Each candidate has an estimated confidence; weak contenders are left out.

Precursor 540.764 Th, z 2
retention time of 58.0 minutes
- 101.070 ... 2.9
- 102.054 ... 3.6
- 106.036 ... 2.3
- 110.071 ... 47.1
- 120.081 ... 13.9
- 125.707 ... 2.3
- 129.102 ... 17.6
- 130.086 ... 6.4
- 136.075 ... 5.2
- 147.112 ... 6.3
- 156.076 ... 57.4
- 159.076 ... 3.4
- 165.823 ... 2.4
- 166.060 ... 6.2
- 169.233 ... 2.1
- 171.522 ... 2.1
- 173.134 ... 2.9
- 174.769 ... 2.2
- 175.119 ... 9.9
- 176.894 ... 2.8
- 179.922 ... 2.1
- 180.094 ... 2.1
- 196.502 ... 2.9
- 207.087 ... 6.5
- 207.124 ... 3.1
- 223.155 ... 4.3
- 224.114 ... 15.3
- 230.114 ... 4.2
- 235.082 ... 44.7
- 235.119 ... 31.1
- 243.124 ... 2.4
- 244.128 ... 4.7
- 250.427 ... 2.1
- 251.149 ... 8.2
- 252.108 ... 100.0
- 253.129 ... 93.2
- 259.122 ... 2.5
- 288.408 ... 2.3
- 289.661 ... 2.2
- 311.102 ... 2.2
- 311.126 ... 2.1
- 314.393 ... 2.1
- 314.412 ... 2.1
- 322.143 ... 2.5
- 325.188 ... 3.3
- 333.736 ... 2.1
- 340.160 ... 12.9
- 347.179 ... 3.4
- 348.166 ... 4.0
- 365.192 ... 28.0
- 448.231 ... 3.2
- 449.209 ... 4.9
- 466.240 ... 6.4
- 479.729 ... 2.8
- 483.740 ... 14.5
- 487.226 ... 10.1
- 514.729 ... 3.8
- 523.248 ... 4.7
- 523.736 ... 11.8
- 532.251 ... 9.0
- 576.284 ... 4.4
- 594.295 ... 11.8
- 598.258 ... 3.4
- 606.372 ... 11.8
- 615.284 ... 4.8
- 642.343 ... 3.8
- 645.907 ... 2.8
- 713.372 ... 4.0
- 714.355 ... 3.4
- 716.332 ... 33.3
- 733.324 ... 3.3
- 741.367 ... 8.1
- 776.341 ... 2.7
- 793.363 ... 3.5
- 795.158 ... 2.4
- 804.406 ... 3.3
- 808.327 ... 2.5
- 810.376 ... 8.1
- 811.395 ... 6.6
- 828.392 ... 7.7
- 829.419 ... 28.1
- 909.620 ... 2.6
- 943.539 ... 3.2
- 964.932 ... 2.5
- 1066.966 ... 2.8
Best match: NHLTQFSPH 99%
Mods: none
Explained intensity: 74%
Backbone bonds with an ion: 8 of 8
Source protein: Glycogen debranching enzyme (AGL, P35573)
Location: 865-873
Species: Homo sapiens
Measured neutral mass: 1079.513 Da
Order not shown by the fragments: none
Ions assigned:
252.108  b2
253.129  y2
156.076  y1
110.071  Imm-H
235.082  b2-17
716.332  y6
235.119  y2-18
829.419  y7
365.192  b3
224.114  a2
483.740  y8^2+
120.081  Imm-F
340.160  y3
594.295  b5
487.226  y4
532.251  parent-17^2+
251.149  internal HL
741.367  b6
828.392  b7
466.240  b4
449.209  b4-17
615.284  y5
576.284  b5-18
223.155  internal HL-28
230.114  internal TQ
713.372  a6
348.166  b3-17
347.179  b3-18
598.258  y5-17
448.231  b4-18
101.070  Imm-Q

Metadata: Species: Homo sapiens. Fragmentation was carried out by HCD.